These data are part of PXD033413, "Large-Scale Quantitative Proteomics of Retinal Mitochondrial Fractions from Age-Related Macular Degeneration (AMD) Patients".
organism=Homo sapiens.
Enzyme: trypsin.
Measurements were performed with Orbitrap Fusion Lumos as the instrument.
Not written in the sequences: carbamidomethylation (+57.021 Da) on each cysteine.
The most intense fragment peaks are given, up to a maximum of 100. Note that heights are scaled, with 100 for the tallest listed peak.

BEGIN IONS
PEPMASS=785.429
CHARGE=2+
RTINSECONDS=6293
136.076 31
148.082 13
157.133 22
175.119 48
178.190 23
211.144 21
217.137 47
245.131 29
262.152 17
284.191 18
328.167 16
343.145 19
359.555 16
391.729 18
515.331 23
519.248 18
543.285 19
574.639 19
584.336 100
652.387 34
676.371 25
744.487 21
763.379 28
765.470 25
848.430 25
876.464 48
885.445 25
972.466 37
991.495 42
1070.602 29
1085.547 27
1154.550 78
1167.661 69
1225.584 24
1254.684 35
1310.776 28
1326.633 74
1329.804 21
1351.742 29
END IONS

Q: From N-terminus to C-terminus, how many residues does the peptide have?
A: Peptide length = 15 residues.

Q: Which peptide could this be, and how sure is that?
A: FAPSPTGFLHLGGLR [0.99]

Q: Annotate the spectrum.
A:
  175.119 y(1)
  515.331 y(5)
  652.387 y(6)
  765.470 y(7)
  1070.602 y(10)
  1167.661 y(11)
  584.336 y(11)++
  1254.684 y(12)
  1351.742 y(13)
  676.371 y(13)++
Apparently also in the isolation window: MLTAYDLMIQESR, charge 2, m/z 785.88; its peaks: b(2) 245.131, y(2) 262.152, y(4) 519.248, y(6) 763.379, y(9) 1154.550, y(10) 1225.584, y(11) 1326.633